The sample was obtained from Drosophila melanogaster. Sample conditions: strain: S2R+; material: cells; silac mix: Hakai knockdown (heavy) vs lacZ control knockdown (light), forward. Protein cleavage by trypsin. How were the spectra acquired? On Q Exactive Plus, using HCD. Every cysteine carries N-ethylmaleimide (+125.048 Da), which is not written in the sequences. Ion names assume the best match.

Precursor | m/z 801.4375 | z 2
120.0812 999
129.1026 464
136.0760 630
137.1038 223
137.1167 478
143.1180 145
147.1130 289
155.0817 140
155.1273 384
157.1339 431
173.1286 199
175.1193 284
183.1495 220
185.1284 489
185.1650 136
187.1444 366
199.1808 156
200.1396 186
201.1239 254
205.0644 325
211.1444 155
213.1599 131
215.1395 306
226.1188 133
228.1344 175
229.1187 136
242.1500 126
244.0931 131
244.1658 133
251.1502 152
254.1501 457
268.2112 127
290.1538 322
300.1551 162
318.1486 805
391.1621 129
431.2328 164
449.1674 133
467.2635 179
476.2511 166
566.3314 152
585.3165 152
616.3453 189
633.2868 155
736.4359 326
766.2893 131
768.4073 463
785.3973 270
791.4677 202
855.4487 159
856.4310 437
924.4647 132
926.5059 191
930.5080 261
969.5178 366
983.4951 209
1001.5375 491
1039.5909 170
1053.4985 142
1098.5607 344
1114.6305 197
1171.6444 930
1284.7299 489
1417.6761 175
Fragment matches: 175.1193 y1 | 205.0644 b2 | 242.1500 GLA internal | 254.1501 b3-CH4SO | 290.1538 a3 | 300.1551 IEG internal | 318.1486 b3 | 431.2328 b4 | 616.3453 y6 | 768.4073 b8-H2O | 930.5080 y9 | 969.5178 b10-NH3 | 1001.5375 y10 | 1114.6305 y11 | 1171.6444 y12 | 1284.7299 y13
Candidate: M(ox)GLIGLANTVAIEGAR, very strong, 99%
Modifications: oxidation on M1
Mass error: -0.1 ppm
Share of listed intensity explained: 34%
Cleavages seen: 8 of 15
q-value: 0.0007
Source protein: Peroxisomal multifunctional enzyme type 2 (Mfe2, Q9VXJ0)
Position in protein: 172-187
Neutral mass: 1600.860 Da
Residues whose order the peaks leave open: M1-G2, N8-V10, A11-A15